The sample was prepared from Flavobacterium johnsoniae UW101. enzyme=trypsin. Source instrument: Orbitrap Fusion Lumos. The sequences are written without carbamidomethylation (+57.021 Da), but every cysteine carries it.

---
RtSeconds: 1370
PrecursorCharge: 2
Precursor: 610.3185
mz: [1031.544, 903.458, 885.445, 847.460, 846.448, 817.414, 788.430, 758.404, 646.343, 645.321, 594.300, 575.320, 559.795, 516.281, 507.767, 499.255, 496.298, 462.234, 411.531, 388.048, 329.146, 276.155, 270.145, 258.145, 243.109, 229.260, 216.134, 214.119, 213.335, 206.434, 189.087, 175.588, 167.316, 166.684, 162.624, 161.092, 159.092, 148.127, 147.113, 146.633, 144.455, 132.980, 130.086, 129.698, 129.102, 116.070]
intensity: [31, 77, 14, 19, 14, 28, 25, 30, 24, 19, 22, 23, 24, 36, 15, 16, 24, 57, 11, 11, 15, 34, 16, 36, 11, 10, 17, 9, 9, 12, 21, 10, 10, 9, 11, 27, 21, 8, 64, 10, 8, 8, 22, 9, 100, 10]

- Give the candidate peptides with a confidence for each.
  TSKDNVIWEK (confidence 99%)

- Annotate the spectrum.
  129.102,y1-H2O
130.086,y1-NH3
147.113,y1
159.092,imm W
161.092,a2
189.087,b2
214.119,int. NV
216.134,int. SK
258.145,y2-H2O
276.155,y2
329.146,int. DNV
462.234,y3
507.767,y8-NH3²⁺
516.281,y8²⁺
559.795,y9²⁺
575.320,y4
645.321,b6
758.404,b7
788.430,y6
885.445,y7-H2O
903.458,y7
1031.544,y8

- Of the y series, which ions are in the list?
  y1, y2, y3, y4, y6, y7, y8 and y9.

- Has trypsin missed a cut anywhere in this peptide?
  missed=1; after K3.

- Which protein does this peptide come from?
  YD repeat protein (Fjoh_0606, A5FMC0), residues 2456 to 2465.

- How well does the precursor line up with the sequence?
  Error in ppm: -1.6 (calculated m/z 610.3195).